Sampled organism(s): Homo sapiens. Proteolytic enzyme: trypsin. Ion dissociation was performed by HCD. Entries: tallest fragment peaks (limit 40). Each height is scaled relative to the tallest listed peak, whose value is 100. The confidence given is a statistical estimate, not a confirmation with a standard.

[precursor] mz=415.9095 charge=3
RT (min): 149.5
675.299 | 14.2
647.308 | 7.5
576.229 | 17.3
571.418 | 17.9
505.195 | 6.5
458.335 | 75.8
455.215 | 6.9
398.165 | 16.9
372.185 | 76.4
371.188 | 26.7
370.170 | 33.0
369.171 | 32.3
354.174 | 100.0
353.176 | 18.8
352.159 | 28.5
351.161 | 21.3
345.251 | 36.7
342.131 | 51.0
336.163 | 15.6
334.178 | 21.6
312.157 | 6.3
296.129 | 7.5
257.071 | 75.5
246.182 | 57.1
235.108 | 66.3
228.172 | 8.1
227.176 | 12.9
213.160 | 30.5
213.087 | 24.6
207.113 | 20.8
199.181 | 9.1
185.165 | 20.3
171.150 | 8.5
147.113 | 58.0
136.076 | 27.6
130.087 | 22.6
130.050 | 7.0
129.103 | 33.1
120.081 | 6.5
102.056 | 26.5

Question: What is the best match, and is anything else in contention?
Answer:
1. YAVPDEILVVK (99%)

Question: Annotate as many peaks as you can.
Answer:
102.056	imm E
129.103	y1-H2O
130.087	y1-NH3
136.076	imm Y
147.113	y1
207.113	a2
228.172	y2-H2O
235.108	b2
246.182	y2
312.157	internal VPD
334.178	b3
342.131	internal PDE
345.251	y3
455.215	internal PDEI
458.335	y4
571.418	y5
647.308	a6
675.299	b6

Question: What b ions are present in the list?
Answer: b2, b3 and b6.

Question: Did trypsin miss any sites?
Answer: No site was missed.

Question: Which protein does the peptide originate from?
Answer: Acetyl-coenzyme A synthetase 2-like, mitochondrial (ACSS1, Q9NUB1), residues 623 to 633.

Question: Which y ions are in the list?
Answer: y1, y2, y3, y4 and y5.